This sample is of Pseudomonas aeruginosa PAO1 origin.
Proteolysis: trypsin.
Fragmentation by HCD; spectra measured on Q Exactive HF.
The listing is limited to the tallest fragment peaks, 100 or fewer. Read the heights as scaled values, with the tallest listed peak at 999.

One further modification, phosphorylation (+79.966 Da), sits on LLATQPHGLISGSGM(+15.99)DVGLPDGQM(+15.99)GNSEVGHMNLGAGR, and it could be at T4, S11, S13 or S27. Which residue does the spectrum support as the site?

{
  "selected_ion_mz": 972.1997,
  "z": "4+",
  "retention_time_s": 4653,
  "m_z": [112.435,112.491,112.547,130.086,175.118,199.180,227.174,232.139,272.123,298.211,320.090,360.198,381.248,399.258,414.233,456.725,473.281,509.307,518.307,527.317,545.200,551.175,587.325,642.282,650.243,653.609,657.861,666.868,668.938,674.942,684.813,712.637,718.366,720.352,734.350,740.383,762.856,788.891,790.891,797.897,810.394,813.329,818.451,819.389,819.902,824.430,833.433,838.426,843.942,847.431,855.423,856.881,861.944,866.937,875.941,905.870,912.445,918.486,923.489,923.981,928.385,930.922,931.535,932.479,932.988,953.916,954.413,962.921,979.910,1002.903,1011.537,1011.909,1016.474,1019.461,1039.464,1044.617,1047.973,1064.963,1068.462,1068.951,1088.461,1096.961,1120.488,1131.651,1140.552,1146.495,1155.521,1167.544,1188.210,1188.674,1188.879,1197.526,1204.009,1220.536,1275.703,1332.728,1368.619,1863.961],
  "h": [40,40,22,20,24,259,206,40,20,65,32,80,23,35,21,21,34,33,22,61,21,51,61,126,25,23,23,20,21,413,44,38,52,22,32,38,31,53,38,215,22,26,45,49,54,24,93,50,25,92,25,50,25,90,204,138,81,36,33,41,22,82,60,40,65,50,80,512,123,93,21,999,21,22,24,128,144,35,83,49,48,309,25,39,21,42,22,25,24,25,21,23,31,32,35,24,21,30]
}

Result: site S27, LLATQPHGLISGSGM(+15.99)DVGLPDGQM(+15.99)GNS(+79.97)EVGHMNLGAGR. Checked against y19³⁺ at 674.942, y19²⁺ at 1011.909 and y21²⁺ at 1096.961: S27 fits, no fit for S13. The assignment to S27 agrees with y19³⁺ at 674.942, y19²⁺ at 1011.909 and y21²⁺ at 1096.961, while the assignment to S11 does not. y19³⁺ at 674.942, y19²⁺ at 1011.909 and y21²⁺ at 1096.961 will fit S27 but will not fit T4.

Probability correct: 99%
Peak labels: 1011.909 y19²⁺; 962.921 y19-H3PO4²⁺; 674.942 y19³⁺; 1096.961 y21²⁺; 199.180 a2; 797.897 b16²⁺; 227.174 b2; 875.941 b18²⁺; 1047.973 y21-H3PO4²⁺; 905.870 y17²⁺; 1044.617 b10; 979.910 y19-CH4SO²⁺; 1002.903 y19-H2O²⁺; 847.431 b17²⁺; 866.937 b18-H2O²⁺; 912.445 y9; 360.198 y4; 932.988 b19²⁺ isotope; 298.211 b3; 587.325 y6; 527.317 b5; 931.535 b9; 788.891 b16-H2O²⁺; 718.366 y7; 856.881 y17-H3PO4²⁺; 838.426 b17-H2O²⁺; 818.451 b8; 1146.495 y22²⁺; 232.139 y2; 932.479 b19²⁺; 1131.651 b11; 712.637 y20³⁺; 740.383 b15²⁺; 1064.963 y21-CH4SO²⁺; 399.258 b4; 1275.703 b13; 473.281 y5; 509.307 b5-H2O; 320.090 internal-GM(+15.99)D; 1220.536 y36³⁺; 1204.009 y23²⁺; 1863.961 b19; 813.329 y15²⁺; 855.423 y8; 1188.674 b12; 1120.488 y33³⁺; 1332.728 b14; 175.118 y1; 657.861 b14-H2O²⁺; 381.248 b4-H2O; 1019.461 y20-H3PO4²⁺; 518.307 internal-PHGLI; 414.233 internal-LATQ; 545.200 internal-PDGQM(+15.99); 1140.552 y11; 456.725 y9²⁺; 272.123 internal-DVG; 666.868 b14²⁺